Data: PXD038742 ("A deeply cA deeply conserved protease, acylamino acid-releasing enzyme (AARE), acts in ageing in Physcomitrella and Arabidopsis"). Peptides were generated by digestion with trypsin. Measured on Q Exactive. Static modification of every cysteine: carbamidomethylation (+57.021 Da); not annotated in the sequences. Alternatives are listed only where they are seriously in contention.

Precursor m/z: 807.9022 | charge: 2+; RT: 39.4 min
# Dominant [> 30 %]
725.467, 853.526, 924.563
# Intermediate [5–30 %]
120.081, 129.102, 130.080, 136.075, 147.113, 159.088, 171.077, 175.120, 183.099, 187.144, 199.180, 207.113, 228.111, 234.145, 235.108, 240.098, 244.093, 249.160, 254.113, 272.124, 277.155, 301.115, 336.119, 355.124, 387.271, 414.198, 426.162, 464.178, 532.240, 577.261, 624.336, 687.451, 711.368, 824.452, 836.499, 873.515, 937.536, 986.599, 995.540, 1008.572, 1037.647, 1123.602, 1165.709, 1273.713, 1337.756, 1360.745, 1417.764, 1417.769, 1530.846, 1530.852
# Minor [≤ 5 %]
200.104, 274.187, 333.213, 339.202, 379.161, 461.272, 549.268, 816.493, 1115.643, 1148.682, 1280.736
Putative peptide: SFEQDALLSYQVSK
Estimated confidence: 99%
Other contenders: none close
Calculated mass: 1613.7937 Da
Precursor mass error: -2.4 ppm
Bond coverage: 11 of 13
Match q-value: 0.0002
Residues whose order the peaks leave open: S1-F2, E3-Q4
Identified fragments:
y1 147.11
y2 234.15
y3 333.21
y4 461.27
y5 624.34
y6 711.37
y7 824.45
y8 937.54
y9 1008.57
y10 1123.60
b2 235.11
y1-H2O 129.10
a2 207.11
internal-SYQ 379.16
imm(F) 120.08
imm(Y) 136.08
Likely co-fragmented peptide: IYGDQLAQPGAIIVR/2 at m/z 807.46, with y1 175.12, y2 274.19, b2 277.16, y3 387.27, b5 577.26, y7 725.47, y8 853.53, y9 924.56, y10 1037.65, y11 1165.71, y12 1280.74, y13 1337.76